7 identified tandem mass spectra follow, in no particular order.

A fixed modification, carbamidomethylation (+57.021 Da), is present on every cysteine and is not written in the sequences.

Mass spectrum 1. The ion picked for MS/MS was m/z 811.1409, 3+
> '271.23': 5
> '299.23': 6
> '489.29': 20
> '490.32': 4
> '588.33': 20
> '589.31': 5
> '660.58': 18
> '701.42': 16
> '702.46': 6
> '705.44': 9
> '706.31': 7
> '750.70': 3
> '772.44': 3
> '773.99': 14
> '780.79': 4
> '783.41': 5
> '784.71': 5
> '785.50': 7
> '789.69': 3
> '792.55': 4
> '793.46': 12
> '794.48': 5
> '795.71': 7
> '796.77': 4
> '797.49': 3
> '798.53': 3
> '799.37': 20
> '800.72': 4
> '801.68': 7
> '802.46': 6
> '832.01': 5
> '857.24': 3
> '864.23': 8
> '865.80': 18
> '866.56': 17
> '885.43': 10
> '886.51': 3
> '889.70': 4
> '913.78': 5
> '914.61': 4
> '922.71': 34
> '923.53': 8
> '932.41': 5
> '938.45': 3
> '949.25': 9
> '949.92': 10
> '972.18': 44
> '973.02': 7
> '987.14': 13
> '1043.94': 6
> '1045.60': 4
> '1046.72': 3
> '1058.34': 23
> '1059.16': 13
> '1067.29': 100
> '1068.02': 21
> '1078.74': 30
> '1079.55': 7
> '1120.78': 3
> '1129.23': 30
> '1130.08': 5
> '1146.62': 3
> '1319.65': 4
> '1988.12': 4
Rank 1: AGGIPPLVNLLTGTNQALLVNVTR
Confidence: strong
Peaks accounted for: y20++ = 1067.29; b20++ = 972.18; b19++ = 922.71; b22++ = 1078.74; b23++ = 1129.23; y20-H2O++ = 1058.34; y4+ = 489.29; y5+ = 588.33; b18++ = 865.80; y6+ = 701.42; b16++ = 773.99; y8+ = 885.43; b8+ = 705.44; y16++ = 864.23; b4+ = 299.23; y6+ 13C = 702.46; y5+ 13C = 589.31; b10+ = 932.41; a4+ = 271.23; b11+ = 1045.60; y4+ 13C = 490.32; b11+ 13C = 1046.72; y14++ = 750.70; b12+ = 1146.62; y7-NH3+ = 797.49; y8+ 13C = 886.51

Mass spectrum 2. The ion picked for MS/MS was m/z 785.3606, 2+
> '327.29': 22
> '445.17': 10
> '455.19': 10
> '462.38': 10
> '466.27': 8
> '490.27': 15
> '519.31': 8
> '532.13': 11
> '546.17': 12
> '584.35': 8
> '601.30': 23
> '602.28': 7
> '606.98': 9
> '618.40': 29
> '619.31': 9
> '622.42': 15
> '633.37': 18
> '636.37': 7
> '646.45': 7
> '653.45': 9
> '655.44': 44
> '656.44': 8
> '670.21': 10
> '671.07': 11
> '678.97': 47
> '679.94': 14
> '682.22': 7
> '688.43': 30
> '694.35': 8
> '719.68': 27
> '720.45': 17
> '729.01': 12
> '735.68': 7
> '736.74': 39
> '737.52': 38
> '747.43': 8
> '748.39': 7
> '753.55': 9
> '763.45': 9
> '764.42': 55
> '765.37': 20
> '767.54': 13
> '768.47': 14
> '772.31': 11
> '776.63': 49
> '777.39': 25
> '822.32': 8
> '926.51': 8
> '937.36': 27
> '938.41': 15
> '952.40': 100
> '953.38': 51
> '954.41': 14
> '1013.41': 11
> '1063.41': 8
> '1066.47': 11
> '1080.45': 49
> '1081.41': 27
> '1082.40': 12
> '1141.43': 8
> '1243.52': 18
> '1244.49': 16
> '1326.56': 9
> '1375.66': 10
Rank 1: VNLYQYPCCQPK
Confidence: very strong
Peaks accounted for: y7+ = 952.40; y7+ 13C = 953.38; y8+ = 1080.45; precursor-H2O++ = 776.63; y10++ = 678.97; b5+ = 618.40; y8+ 13C = 1081.41; b5-NH3+ = 601.30; b3+ = 327.29; y9+ = 1243.52; y9+ 13C = 1244.49; b4+ = 490.27; y9++ = 622.42; y4+ = 532.13; y6-NH3+ = 772.31; b6-H2O+ = 763.45; b5+ 13C = 619.31; b10+ = 1326.56; y8-NH3+ = 1063.41; b5-NH3+ 13C = 602.28

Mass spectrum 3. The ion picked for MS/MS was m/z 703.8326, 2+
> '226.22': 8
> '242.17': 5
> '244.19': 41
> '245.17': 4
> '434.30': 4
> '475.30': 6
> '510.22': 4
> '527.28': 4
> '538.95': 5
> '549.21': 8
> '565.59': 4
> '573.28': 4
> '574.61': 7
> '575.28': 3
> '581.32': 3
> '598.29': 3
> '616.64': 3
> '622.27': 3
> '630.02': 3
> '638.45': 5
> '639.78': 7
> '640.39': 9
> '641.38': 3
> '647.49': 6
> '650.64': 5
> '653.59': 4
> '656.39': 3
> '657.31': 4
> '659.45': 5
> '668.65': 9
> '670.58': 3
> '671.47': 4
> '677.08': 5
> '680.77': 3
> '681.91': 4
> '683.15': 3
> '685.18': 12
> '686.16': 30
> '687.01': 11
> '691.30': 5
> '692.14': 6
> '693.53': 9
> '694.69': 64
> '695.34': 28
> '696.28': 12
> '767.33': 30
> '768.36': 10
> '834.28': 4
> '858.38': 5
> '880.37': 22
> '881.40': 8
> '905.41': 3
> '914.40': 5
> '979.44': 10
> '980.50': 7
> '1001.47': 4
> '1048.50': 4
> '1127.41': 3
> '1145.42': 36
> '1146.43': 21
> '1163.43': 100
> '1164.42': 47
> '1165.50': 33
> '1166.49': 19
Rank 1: EEFSFGHTLDPK
Confidence: very strong
Peaks accounted for: b10+ = 1163.43; precursor-H2O++ = 694.69; b10+ 13C = 1164.42; y2+ = 244.19; b10-H2O+ = 1145.42; y7+ = 767.33; b10-H2O+ 13C = 1146.43; y7+ 13C = 768.36; b5+ = 640.39; y2-H2O+ = 226.22; b4-H2O+ = 475.30; y8+ = 914.40; y9+ = 1001.47; b9+ = 1048.50; y5+ = 573.28; b7+ = 834.28; b5-H2O+ = 622.27; b5+ 13C = 641.38

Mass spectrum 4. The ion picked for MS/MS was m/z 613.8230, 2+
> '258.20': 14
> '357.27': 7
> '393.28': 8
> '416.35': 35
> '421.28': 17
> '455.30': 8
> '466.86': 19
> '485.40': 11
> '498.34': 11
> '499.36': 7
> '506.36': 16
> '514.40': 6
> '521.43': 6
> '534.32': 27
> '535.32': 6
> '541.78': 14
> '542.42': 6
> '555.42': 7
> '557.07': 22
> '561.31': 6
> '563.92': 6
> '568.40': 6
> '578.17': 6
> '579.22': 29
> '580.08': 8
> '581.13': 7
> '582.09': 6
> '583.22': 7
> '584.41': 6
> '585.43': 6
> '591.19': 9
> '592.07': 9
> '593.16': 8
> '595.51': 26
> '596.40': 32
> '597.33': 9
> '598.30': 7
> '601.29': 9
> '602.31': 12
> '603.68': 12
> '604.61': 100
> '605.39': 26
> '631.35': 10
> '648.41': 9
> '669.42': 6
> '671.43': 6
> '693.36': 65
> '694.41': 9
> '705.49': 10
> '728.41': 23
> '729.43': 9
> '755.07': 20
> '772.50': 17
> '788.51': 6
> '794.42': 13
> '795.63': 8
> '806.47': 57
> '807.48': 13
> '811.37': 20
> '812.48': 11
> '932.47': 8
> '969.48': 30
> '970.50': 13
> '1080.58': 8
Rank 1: SGLYINYPATK
Confidence: very strong
Peaks accounted for: precursor-H2O++ = 604.61; y6+ = 693.36; y7+ = 806.47; y4+ = 416.35; y8+ = 969.48; y5+ = 579.22; b5+ = 534.32; b7+ = 811.37; b4+ = 421.28; a5+ = 506.36; y9++ = 541.78; b3+ = 258.20; b7-NH3+ = 794.42; y8+ 13C = 970.50; y7+ 13C = 807.48; b7+ 13C = 812.48; y8++ = 485.40; b6-NH3+ = 631.35; y6+ 13C = 694.41; b6+ = 648.41; a4+ = 393.28; y5+ 13C = 580.08; b10+ = 1080.58; y5-H2O+ = 561.31; b5+ 13C = 535.32; y7-H2O+ = 788.51

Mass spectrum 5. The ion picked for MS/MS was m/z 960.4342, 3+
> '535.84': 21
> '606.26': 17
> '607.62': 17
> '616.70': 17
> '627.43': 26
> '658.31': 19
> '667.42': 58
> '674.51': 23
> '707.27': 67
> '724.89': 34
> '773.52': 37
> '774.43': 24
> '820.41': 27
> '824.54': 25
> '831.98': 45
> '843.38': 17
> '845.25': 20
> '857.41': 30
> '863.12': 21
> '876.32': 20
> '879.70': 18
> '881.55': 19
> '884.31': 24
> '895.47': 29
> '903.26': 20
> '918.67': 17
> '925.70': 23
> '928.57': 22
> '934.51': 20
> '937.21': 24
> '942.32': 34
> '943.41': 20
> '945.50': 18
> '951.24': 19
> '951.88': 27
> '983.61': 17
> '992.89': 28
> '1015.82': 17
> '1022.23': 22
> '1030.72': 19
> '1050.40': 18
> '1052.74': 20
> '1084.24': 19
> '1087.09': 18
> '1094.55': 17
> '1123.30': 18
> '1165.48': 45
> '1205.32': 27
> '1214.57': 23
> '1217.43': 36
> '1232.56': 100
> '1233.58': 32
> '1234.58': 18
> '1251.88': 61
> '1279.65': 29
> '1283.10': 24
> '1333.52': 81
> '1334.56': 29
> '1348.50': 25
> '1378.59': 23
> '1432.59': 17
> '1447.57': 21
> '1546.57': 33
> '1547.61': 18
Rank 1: EYCGDDYNTVMVVTPDSLITCGTLR
Confidence: strong
Peaks accounted for: y11+ = 1232.56; y12+ = 1333.52; y6+ = 707.27; y12++ = 667.42; y15++ = 831.98; b13++ = 773.52; b10+ or b21++ = 1217.43; b13+ = 1546.57; y11+ 13C = 1233.58; y12+ 13C = 1334.56; y7+ = 820.41; b11+ = 1348.50; b14++ = 824.54; y11-H2O+ or y22++ = 1214.57; b12+ = 1447.57; b7+ = 903.26; b18++ = 1030.72; y16++ = 881.55; b19++ = 1087.09; b13+ 13C = 1547.61; y13+ = 1432.59; y5+ = 606.26

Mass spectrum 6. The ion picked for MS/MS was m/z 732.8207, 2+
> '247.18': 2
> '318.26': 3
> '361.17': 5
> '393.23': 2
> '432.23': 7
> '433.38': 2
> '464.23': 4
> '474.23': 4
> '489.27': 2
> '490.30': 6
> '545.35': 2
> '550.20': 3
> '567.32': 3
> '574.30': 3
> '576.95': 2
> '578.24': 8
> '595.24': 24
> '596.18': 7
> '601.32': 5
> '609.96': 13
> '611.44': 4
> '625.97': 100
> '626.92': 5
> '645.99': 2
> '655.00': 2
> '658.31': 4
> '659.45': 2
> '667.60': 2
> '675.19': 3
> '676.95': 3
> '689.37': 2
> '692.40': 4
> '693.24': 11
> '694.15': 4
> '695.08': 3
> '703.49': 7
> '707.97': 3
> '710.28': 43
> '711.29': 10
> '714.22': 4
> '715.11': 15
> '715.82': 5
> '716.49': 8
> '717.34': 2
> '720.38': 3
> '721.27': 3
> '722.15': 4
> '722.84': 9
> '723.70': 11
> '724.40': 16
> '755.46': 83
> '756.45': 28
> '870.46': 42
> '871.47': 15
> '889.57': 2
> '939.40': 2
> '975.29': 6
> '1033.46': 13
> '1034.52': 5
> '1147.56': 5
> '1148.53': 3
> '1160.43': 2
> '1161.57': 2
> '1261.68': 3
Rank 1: DMANYDPPAGGATGK
Confidence: strong
Peaks accounted for: y9+ = 755.46; b6+ = 710.28; y10+ = 870.46; y9+ 13C = 756.45; b5+ = 595.24; y10+ 13C = 871.47; y11+ = 1033.46; y13++ = 609.96; precursor-H2O++ = 723.70; b6-NH3+ = 693.24; b6+ 13C = 711.29; b5-NH3+ = 578.24; b5+ 13C = 596.18; b4+ = 432.23; b9+ = 975.29; y6+ = 490.30; y11+ 13C = 1034.52; y12+ = 1147.56; b6-NH3+ 13C = 694.15; b6-H2O+ = 692.40; y8+ = 658.31; y12+ 13C = 1148.53; y12++ = 574.30; a5+ = 567.32; b13+ = 1261.68; b3+ = 318.26; b12+ = 1160.43; b2+ = 247.18; b12+ 13C = 1161.57

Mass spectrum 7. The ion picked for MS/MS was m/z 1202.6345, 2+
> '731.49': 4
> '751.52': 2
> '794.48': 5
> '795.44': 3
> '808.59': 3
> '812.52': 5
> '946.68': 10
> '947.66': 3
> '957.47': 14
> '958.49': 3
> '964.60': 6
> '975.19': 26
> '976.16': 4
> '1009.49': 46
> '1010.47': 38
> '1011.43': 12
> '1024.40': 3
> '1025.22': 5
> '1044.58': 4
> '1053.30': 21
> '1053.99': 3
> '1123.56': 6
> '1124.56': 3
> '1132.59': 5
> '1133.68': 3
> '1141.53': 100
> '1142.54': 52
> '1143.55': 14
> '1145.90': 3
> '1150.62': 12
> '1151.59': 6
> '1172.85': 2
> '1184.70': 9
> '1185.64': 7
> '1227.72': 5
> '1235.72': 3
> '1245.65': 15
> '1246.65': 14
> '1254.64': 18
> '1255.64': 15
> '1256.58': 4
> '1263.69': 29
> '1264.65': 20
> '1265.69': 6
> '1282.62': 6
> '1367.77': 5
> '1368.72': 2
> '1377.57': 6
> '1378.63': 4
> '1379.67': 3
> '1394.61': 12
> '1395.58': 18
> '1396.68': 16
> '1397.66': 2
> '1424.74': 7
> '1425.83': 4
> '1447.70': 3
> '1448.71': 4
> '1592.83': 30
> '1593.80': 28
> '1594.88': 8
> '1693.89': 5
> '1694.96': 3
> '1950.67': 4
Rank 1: LWGVGPTTPAGLIPSPELQEWR
Confidence: very strong
Peaks accounted for: y9+ = 1141.53; y9+ 13C = 1142.54; a11+ = 1009.49; y14+ = 1592.83; b13+ = 1263.69; y14+ 13C = 1593.80; y18++ = 975.19; y20++ = 1053.30; b13+ 13C = 1264.65; y10+ = 1254.64; y10+ 13C = 1255.64; b13-H2O+ = 1245.65; y7+ = 957.47; b13-H2O+ 13C = 1246.65; b12+ = 1150.62; y17++ = 946.68; y12+ = 1424.74; y9-H2O+ = 1123.56; b12+ 13C = 1151.59; b12-H2O+ = 1132.59; y15+ = 1693.89; y11+ = 1367.77; b8-H2O+ = 794.48; b8+ = 812.52; y12+ 13C = 1425.83; y5+ = 731.49; y8+ = 1044.58; y7+ 13C = 958.49; b15+ = 1447.70; y15+ 13C = 1694.96; a13+ = 1235.72; b12-H2O+ 13C = 1133.68; y11+ 13C = 1368.72

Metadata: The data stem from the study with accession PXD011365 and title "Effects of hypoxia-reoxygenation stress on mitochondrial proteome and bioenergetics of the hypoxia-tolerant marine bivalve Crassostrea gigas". The sample analysed here came from Magallana gigas. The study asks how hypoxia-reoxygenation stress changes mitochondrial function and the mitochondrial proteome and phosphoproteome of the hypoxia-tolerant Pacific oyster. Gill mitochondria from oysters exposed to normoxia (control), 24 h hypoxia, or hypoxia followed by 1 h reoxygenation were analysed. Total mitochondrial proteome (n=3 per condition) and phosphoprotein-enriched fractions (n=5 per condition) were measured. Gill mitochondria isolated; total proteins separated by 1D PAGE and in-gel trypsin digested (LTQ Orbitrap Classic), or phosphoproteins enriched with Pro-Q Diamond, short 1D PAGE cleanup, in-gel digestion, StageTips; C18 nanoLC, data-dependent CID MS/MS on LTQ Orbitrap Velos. Cleavage enzyme: trypsin. Fragment m/z values are accurate only to about 0.5.